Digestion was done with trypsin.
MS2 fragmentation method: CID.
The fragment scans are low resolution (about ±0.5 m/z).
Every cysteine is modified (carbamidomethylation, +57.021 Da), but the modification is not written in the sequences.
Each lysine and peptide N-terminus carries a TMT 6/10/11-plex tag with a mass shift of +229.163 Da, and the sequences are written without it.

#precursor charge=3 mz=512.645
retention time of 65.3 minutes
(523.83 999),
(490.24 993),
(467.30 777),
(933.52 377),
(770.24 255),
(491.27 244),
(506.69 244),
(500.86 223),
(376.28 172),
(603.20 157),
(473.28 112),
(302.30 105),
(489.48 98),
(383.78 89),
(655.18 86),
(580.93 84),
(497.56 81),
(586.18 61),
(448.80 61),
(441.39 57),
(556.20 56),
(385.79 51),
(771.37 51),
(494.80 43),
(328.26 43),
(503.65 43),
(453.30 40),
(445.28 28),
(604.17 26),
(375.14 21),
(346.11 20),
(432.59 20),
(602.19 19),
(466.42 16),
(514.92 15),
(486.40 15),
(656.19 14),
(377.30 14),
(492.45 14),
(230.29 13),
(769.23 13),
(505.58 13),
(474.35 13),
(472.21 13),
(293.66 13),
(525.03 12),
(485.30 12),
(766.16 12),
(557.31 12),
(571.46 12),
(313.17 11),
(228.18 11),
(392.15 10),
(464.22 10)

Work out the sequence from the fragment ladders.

The precursor has m/z 512.645 and charge 3+, which gives a neutral mass of 1534.913 Da.

We read the y series from the C-terminus, starting from water plus a proton (19.018):
y1 376.28: +357.26 = K(+229.16)
y2 490.24: +113.96 = N
y3 603.20: +112.96 = L/I
Remaining mass between the last y ion and MH+: 932.72 = unidentified residues

b series, N-terminal residue first, counted from a proton (1.007):
b? 556.20: +555.19 = possibly Y + Y, after taking off the terminal +229.16
b? 655.18: +98.98 = V
b? 770.24: +115.06 = D
b? 933.52: +163.28 = Y
Subtracting water and the last b ion from MH+: 584.39 = unidentified residues

Partial sequence: (555.19 Da)VDYLNK. Mass does not tell L from I, so L stands for either.

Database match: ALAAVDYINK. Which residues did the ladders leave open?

555.19 = (+229.16)-ALAA (calculated 555.358)
Calculated mass 1534.912 Da; observed 1534.913 Da.

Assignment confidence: very high
Ion assignments: [(523.83, "b8++"), (490.24, "y2"), (467.30, "b7++"), (933.52, "b7"), (770.24, "b6"), (491.27, "y2 isotope"), (506.69, "prec-H2O+++"), (376.28, "y1"), (603.20, "y3"), (473.28, "y2-NH3"), (302.30, "y3++"), (383.78, "y4++"), (655.18, "b5"), (580.93, "b9++"), (586.18, "y3-NH3"), (441.39, "y5++"), (556.20, "b4"), (385.79, "b6++"), (771.37, "b6 isotope"), (328.26, "b5++"), (604.17, "y3 isotope"), (656.19, "b5 isotope"), (377.30, "y1 isotope"), (474.35, "y2-NH3 isotope"), (557.31, "b4 isotope")]